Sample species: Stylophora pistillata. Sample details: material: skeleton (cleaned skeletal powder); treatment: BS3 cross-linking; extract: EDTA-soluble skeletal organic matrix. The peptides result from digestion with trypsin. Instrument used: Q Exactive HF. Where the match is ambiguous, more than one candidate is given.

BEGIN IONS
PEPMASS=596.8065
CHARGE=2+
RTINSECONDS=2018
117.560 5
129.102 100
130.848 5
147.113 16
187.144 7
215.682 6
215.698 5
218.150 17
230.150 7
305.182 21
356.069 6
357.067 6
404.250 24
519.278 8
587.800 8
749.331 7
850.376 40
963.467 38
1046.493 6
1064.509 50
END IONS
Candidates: {"KTITDDDVSAK": 0.99}
Modifications: none
Chemical formula: C49H85N13O21
Calculated mass: 1191.5983 Da
Precursor error: +0.1 ppm
Bond coverage: 9 of 10
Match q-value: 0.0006
Taxon: Stylophora pistillata
Peptide ends: one end was not made by the enzyme
Residues the ladder does not order: none
Interpreted peaks:
mz,ion
147.11,y1
218.15,y2
305.18,y3
404.25,y4
519.28,y5
749.33,y7
850.38,y8
963.47,y9
1064.51,y10
230.15,b2
1046.49,b10
129.10,y1-H2O
587.80,precursor-H2O^2